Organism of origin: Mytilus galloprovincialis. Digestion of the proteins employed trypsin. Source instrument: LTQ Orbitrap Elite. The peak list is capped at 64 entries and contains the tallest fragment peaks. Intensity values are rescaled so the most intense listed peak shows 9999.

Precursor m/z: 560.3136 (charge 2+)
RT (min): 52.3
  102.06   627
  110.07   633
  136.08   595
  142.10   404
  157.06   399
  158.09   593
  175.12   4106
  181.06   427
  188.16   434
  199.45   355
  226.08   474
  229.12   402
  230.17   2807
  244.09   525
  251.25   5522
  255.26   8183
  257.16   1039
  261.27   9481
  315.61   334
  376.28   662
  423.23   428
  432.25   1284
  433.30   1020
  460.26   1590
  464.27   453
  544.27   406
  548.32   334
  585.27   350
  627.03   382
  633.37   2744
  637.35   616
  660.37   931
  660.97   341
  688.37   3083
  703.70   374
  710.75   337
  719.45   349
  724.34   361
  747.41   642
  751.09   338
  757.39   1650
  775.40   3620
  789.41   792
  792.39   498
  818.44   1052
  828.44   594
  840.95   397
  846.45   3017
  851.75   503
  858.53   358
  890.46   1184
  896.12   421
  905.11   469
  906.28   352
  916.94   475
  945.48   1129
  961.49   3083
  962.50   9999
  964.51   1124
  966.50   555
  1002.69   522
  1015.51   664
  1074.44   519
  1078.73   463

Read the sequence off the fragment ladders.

Precursor record: m/z 560.3136 | charge 2+ | neutral mass 1118.613 Da.

The y-ion series, read from the C-terminus, with a start of 19.018 (water plus a proton):
y1 175.12: +156.10 = R
y? 432.25: +257.13 = possibly A + W, or R + T
y? 660.37: +228.12 = possibly D + L/I, or E + V
y? 789.41: +129.04 = E
Subtract the last y ion from the whole peptide (MH+): 330.21 = T with the terminal +229.16

b ladder, starting at 1.007 for a proton, read from the N-terminus:
b2 460.26: +459.25 = possibly E + T, or M + V, after taking off the terminal +229.16
b4 688.37: +228.11 = possibly D + L/I, or E + V, or M + P
b5 775.40: +87.03 = S
b6 846.45: +71.05 = A
Gap from the last b ion to MH+ - H2O: 255.16 = possibly R + V

Joining the ladders at b 846.45 and y 175.12: 99.06 = V

Putting the steps together: [TMT6plex]-TE[228.11]SAVR. This is not a full sequence.

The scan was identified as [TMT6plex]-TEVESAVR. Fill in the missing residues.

228.11 Da is VE, whose residues add up to 228.111.
Its calculated mass is 1118.613 Da, and the precursor gives 1118.613.

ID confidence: confident, 98%
Peaks accounted for:
ion	m/z
imm(E)	102.06
y_1-NH3	158.09
y_1	175.12
cleaved tag	230.17
y_2-NH3	257.16
y_4	432.25
b_2	460.26
y_5-NH3	544.27
y_6	660.37
b_4	688.37
a_5	747.41
b_5-H2O	757.39
b_5	775.40
y_7	789.41
a_6	818.44
b_6-H2O	828.44
b_6	846.45